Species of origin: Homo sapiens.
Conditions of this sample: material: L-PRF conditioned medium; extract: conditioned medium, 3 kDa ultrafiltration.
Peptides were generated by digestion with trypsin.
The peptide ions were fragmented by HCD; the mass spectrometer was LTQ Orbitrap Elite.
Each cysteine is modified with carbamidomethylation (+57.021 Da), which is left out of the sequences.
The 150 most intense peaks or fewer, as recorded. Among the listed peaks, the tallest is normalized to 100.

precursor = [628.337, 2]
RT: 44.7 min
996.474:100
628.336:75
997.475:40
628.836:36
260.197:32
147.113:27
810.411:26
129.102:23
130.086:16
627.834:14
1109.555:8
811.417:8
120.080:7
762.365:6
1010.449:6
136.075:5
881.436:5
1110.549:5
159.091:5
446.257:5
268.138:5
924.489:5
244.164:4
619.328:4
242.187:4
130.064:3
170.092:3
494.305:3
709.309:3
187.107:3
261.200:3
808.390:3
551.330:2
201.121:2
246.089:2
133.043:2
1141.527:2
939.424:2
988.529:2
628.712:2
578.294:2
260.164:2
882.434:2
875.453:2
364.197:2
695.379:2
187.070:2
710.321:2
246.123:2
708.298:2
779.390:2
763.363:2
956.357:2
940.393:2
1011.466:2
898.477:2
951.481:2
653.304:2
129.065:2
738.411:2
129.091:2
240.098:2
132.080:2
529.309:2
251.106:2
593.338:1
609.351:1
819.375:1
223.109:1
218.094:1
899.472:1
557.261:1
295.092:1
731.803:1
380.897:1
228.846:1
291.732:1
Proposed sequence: [-17.0265]-QRIIGGSDADIK (0.99)
Modifications: cyclisation to pyroglutamate on the N-terminus
Calculated mass: 1254.6568 Da
Explained intensity: 78%
Backbone bonds with an ion: 9 of 11
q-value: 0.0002
Measured neutral mass: 1254.659 Da
Order taken from the database: Q1-R2, G6-S7
Peak assignments:
ion	m/z
y1-H2O	129.102
y1-NH3	130.086
y1	147.113
int. DA	187.070
y2-H2O	242.187
y2	260.197
y2 iso1	261.200
b2	268.138
b3-NH3	364.197
y4	446.257
b4	494.305
b5	551.330
parent-H2O^2	619.328
parent^2	628.336
parent^2 iso1	628.836
b7	695.379
y8	762.365
y8 iso1	763.363
b8	810.411
b8 iso1	811.417
y9	875.453
b9	881.436
b9 iso1	882.434
y10	988.529
b10	996.474
b10 iso1	997.475
b11	1109.555
b11 iso1	1110.549